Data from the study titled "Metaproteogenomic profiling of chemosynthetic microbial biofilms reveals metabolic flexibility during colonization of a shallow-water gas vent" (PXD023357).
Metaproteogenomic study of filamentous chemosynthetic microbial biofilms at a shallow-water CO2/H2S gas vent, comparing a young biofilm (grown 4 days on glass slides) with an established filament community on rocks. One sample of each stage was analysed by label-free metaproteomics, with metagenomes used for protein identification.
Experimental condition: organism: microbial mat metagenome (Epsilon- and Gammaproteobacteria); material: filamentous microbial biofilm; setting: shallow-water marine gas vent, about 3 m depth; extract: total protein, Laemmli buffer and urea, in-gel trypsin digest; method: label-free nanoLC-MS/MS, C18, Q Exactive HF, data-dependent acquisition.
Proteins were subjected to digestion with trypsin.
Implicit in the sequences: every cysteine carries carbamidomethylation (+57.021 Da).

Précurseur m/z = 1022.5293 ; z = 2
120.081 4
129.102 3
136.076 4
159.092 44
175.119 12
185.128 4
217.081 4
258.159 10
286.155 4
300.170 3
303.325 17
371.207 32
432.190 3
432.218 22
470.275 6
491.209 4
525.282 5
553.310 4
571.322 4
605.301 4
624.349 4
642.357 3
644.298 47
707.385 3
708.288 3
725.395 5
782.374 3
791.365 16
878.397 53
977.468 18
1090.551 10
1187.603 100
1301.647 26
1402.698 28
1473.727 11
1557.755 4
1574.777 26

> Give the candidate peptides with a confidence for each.
ALWVTATNPLVSFPDQER
Match confidence: 0.99

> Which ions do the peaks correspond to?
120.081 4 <imm F>
129.102 3 <n/a>
136.076 4 <n/a>
159.092 44 <imm W>
175.119 12 <y1>
185.128 4 <b2>
217.081 4 <n/a>
258.159 10 <int. WV-CO>
286.155 4 <int. WV>
300.170 3 <int. LW>
303.325 17 <n/a>
371.207 32 <b3>
432.190 3 <n/a>
432.218 22 <y3>
470.275 6 <b4>
491.209 4 <n/a>
525.282 5 <n/a>
553.310 4 <b5-H2O>
571.322 4 <b5>
605.301 4 <n/a>
624.349 4 <b6-H2O>
642.357 3 <b6>
644.298 47 <y5>
707.385 3 <n/a>
708.288 3 <n/a>
725.395 5 <b7-H2O>
782.374 3 <n/a>
791.365 16 <y6>
878.397 53 <y7>
977.468 18 <y8>
1090.551 10 <y9>
1187.603 100 <y10>
1301.647 26 <y11>
1402.698 28 <y12>
1473.727 11 <y13>
1557.755 4 <y14-NH3>
1574.777 26 <y14>

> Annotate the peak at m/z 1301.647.
Peak m/z 1301.647 -> y11: the last 11 residues (NPLVSFPDQER), charge 1+.